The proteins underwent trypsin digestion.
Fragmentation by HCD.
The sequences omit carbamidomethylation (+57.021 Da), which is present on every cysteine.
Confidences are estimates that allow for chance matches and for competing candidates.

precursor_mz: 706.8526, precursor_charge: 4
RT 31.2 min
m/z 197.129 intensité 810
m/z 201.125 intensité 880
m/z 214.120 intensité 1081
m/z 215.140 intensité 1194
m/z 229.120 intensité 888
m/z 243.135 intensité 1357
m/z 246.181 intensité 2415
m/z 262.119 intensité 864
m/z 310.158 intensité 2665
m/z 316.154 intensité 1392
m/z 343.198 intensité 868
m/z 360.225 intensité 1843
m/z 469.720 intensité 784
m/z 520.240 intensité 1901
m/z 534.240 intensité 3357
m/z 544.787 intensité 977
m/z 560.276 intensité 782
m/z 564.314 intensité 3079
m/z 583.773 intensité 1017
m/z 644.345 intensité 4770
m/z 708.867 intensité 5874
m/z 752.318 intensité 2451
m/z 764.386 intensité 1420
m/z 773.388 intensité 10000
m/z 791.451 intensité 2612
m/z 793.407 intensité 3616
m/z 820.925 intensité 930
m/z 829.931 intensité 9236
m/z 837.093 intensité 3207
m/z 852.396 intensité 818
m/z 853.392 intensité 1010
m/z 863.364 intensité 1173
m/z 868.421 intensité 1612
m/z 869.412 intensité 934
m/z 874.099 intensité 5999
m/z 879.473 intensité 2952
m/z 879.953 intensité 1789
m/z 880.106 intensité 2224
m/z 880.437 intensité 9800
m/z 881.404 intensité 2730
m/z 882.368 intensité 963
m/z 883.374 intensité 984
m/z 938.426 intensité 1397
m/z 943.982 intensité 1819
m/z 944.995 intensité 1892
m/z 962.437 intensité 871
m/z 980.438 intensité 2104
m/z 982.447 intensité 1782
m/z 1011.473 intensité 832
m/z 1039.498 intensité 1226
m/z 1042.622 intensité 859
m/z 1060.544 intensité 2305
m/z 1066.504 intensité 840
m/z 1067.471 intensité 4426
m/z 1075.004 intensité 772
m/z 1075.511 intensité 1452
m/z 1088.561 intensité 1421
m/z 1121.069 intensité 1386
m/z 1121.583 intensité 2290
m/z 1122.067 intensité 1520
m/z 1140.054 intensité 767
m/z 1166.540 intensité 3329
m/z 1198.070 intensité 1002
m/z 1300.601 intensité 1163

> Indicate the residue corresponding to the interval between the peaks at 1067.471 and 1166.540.
It works out to 99.069, which fits valine (V) (residue mass 99.068).

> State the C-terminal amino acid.
Lysine, written K.

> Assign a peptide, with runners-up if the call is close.
SVEMHK[Biotin]EVLEEARPGDNIGFNVK (prob. 0.90)

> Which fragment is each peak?
y2 = 246.181; y3 = 360.225; y5 = 564.314; y7 = 791.451; y10 = 1060.544; y12^2+ = 644.345; y13^2+ = 708.867; y14^2+ = 773.388; y15^2+ = 829.931; y16^2+ = 879.473; y17^2+ = 943.982; y18^2+ = 1121.069; y19^3+ = 793.407; y20^3+ = 837.093; y21^3+ = 880.106; b3 = 316.154; b6 = 938.426; b6^2+ = 469.720; b7 = 1067.471; b7^2+ = 534.240; b8 = 1166.540; b8^2+ = 583.773; y3-NH3 = 343.198; y14-H2O^2+ = 764.386; y15-H2O^2+ = 820.925; internal VE-CO = 201.125; internal NV = 214.120; internal LE-CO = 215.140; internal VE = 229.120; internal LE = 243.135; internal FN = 262.119